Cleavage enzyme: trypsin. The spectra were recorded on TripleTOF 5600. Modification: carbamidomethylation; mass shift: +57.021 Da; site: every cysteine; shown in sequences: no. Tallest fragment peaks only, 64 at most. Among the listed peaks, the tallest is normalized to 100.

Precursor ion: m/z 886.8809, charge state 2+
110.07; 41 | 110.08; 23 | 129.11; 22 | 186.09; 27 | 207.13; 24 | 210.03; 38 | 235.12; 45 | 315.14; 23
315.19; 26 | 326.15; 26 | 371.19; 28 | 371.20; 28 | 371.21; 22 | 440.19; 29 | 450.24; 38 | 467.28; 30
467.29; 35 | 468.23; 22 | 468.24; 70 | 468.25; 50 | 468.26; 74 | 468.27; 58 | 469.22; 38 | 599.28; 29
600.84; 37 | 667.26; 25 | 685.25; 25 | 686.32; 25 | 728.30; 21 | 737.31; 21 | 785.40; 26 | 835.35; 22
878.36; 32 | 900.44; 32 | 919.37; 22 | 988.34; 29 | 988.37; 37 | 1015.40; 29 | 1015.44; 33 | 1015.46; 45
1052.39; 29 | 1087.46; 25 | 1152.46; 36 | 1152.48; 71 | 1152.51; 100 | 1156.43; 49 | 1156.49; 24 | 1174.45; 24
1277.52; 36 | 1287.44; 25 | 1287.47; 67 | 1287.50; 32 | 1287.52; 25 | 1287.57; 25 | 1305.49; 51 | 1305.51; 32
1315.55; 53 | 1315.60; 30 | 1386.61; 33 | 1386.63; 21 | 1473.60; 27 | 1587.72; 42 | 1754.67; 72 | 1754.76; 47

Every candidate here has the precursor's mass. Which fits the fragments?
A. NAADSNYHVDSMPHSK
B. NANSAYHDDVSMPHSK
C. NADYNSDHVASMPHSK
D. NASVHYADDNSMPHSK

B, i.e. NANSAYHDDVSMPHSK. Matched ions (b and y): 8 for A, 14 for B, 7 for C and 7 for D.

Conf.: 0.99
Fragment assignments: 1152.51 y10; 468.25 y4; 1015.46 y9; 1587.72 y14; 110.07 imm. H; 450.24 y4-H2O; 988.37 b9; 1277.52 a12; 1386.61 y12; 1305.51 b12; 900.44 y8; 1287.50 b12-H2O; 878.36 parent-NH3²⁺; 440.19 b5-H2O; 371.20 y3; 186.09 b2; 785.40 y7; 686.32 y6; 1087.46 b10; 1156.49 b11-H2O; 737.31 y13²⁺